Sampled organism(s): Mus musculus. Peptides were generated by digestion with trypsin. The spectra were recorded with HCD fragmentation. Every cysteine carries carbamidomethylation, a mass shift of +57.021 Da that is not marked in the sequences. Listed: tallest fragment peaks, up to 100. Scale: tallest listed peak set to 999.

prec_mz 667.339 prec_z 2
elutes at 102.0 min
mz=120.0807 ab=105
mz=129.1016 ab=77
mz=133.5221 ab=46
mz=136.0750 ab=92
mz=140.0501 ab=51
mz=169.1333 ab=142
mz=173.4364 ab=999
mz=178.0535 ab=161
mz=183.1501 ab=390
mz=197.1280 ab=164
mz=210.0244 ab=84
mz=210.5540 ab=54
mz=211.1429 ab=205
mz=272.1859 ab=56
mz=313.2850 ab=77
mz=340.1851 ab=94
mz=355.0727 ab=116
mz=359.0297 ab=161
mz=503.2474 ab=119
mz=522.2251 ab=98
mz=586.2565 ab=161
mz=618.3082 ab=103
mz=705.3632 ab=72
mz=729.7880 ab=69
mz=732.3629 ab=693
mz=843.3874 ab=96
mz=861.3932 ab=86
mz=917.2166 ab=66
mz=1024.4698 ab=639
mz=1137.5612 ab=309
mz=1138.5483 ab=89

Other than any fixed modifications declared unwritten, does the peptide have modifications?
Negative.

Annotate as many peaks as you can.
522.2251 y4
732.3629 y6 +PL
861.3932 y7 +E
1024.4698 y8 +Y
1137.5612 y9 +I
197.1280 b2 +VP
129.1016 y1-H2O
843.3874 y7-H2O
169.1333 a2
183.1501 internal-PI-CO
211.1429 internal-PI
586.2565 internal-PLEMD
136.0750 imm(Y)

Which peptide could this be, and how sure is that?
VPIYEPLEMDK (99%)

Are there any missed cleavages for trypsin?
None were missed.

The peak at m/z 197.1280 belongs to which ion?
At m/z 197.1280 the ion is b2, which denotes the first 2 residues (VP), charge 1+.

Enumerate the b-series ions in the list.
b2.

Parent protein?
5'-nucleotidase (Nt5e, Q61503), residues 483 to 493.